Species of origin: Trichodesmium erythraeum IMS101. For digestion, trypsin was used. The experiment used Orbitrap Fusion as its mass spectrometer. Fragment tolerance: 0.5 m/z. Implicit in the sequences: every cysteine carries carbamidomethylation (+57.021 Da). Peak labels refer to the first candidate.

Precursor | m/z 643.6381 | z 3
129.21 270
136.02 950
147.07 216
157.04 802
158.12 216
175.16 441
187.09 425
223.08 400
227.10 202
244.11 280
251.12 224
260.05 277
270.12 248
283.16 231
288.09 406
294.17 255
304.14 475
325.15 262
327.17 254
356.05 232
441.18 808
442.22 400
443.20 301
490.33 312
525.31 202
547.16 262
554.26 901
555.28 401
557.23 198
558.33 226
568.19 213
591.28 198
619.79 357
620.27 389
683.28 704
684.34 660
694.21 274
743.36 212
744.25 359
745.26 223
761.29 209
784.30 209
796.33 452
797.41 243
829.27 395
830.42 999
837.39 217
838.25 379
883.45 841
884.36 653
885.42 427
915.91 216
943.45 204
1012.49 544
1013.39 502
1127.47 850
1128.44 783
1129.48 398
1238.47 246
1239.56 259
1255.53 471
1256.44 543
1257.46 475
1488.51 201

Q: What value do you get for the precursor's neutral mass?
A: The value is 1927.892 Da, the product of (m/z − 1.00728) and 3.

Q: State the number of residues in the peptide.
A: Residue count: 17.

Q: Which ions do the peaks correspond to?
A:
ion	m/z
y1 +R	175.16
y2 +E	304.14
y3 +H	441.18
y4 +L	554.26
y5 +E	683.28
y6 +L	796.33
y7 +S	883.45
y8 +E	1012.49
y9 +D	1127.47
y10 +Q	1255.53
y11++ +M	694.21
y12++ +T	744.25
y14++ +GE	837.39
y16++ +GV	915.91
b2 +VG	157.04
b14	1488.51
y10-NH3	1238.47
b6-H2O	525.31
b8-H2O	784.30
b11-H2O++	558.33
y4 13C	555.28
y6 13C	797.41

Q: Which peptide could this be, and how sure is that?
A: VGVGETMQDESLELHER, probability 99%

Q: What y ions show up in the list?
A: y1, y2, y3, y4, y5, y6, y7, y8, y9, y10, y11, y12, y14 and y16.

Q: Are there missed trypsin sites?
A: No.

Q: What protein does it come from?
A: Ribonuclease, Rne/Rng family (Tery_0483, Q118Y5), residues 490 to 506.

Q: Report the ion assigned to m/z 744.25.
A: m/z 744.25 corresponds to y12++, i.e. the last 12 residues (TMQDESLELHER), charge 2+.